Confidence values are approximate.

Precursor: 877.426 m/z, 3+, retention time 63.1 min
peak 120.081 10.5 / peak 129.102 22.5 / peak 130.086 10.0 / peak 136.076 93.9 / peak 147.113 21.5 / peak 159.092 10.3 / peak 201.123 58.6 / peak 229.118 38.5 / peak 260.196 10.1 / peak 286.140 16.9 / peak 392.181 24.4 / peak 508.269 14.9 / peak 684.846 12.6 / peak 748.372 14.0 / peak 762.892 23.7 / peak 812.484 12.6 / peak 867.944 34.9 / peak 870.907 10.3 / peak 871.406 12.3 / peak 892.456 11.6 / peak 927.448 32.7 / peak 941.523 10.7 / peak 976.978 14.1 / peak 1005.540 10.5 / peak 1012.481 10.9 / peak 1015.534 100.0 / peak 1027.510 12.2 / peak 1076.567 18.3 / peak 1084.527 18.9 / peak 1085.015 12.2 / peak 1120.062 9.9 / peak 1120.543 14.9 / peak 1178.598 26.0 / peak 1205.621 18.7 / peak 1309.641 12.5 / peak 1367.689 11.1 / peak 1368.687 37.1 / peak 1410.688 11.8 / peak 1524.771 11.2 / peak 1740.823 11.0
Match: DLYANTVLS(fo)GGTTMYPGIADRMQK (very weak, 35%); else DLYANTVLS(fo)GGTTMYPGLADRMQK (very weak, 35%); else DLYANTVLSGGT(fo)TMYPGIADRMQK (very weak, 15%); else other (very weak, 15%)
Precursor neutral mass: 2629.256 Da
Interpreted peaks (best match): y1 = 147.113 | y6 = 748.372 | y9 = 1015.534 | y9^2+ = 508.269 | y10 = 1178.598 | y11 = 1309.641 | y12 = 1410.688 | y16^2+ = 870.907 | y17^2+ = 927.448 | y18^2+ = 976.978 | y19^2+ = 1027.510 | y20^2+ = 1084.527 | b2 = 229.118 | b3 = 392.181 | y1-H2O = 129.102 | y1-NH3 = 130.086 | a2 = 201.123 | int. LS(fo)G = 286.140 | Imm-Y = 136.076 | y16^2+ isotope = 871.406

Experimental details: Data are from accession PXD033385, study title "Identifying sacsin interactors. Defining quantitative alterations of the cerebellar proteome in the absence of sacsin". The study's record names Homo sapiens and Mus musculus. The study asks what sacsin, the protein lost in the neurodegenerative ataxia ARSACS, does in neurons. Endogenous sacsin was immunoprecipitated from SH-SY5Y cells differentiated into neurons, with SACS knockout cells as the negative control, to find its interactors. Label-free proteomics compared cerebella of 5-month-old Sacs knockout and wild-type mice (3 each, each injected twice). Recorded for this sample: strain: C57BL/6; material: cerebellum; genotype: wild type; extract: whole tissue lysate (8 M urea); method: Orbitrap Exploris 480. Digested with trypsin. Ion dissociation was performed by HCD.